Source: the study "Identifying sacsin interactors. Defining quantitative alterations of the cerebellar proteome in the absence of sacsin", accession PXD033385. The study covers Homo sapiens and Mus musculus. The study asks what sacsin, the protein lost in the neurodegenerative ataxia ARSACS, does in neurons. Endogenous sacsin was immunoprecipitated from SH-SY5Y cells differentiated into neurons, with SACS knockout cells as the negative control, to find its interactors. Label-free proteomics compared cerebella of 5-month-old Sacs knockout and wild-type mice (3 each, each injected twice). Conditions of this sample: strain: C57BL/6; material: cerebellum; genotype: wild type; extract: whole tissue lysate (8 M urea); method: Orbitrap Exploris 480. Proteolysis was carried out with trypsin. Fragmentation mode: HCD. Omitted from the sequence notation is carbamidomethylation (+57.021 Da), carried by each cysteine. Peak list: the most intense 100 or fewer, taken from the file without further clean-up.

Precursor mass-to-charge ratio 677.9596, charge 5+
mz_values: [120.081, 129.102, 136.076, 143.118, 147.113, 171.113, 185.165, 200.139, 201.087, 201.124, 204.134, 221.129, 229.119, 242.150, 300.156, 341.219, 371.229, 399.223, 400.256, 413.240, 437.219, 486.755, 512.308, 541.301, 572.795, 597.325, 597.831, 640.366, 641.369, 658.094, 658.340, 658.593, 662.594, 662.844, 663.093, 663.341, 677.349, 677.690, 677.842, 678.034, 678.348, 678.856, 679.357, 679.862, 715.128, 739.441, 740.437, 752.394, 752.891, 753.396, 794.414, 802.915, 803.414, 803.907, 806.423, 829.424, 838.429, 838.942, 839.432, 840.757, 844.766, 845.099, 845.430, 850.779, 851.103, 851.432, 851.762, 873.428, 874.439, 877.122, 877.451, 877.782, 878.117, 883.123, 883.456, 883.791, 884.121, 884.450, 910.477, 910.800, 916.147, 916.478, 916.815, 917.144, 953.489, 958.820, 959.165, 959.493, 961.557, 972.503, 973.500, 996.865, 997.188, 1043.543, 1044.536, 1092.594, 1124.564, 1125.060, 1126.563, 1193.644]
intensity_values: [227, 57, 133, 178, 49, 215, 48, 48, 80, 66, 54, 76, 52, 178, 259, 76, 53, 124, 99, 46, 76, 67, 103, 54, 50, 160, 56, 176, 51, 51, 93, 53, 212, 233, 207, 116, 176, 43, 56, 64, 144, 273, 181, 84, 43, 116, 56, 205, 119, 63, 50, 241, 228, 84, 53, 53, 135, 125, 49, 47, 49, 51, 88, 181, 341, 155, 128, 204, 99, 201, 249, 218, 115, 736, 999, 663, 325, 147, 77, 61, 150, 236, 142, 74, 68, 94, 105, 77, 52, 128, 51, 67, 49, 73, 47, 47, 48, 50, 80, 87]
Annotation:
120.081 Imm-F
129.102 y(1)-H2O
136.076 Imm-Y
143.118 a(2)
147.113 y(1)
171.113 b(2)
201.087 internal-AE
201.124 internal-EV-CO
204.134 y(2)
229.119 internal-EV
242.150 internal-LQ
300.156 b(3)
341.219 internal-VLQ
371.229 a(4)
399.223 b(4)
400.256 y(4)
413.240 internal-AEVL
512.308 b(5)
597.325 y(10)++
597.831 y(10)++ isotope
640.366 b(6)
641.369 b(6) isotope
739.441 b(7)
752.394 y(12)++
752.891 y(12)++ isotope
753.396 y(12)++ 2nd isotope
794.414 y(13)-NH3++
802.915 y(13)++
803.414 y(13)++ isotope
806.423 b(14)++
829.424 y(14)-H2O++
838.429 y(14)++
850.779 y(21)+++
883.123 y(22)+++
883.456 y(22)+++ isotope
883.791 y(22)+++ 2nd isotope
884.121 y(22)+++ 3rd isotope
916.147 y(23)+++
916.478 y(23)+++ isotope
916.815 y(23)+++ 2nd isotope
917.144 y(23)+++ 3rd isotope
953.489 b(24)+++
958.820 y(24)+++
961.557 y(8)
1092.594 y(9)
1193.644 y(10)
Peptide call: VAEVLQVPPMRVYEVATFYTMYNRKPVGK (confident)
Modifications: none | Monoisotopic mass: 3384.7727 Da | Error: -3.3 ppm | Share of listed intensity explained: 57% | Bond coverage: 18 of 28 | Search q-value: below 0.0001 | Neutral mass: 3384.762 Da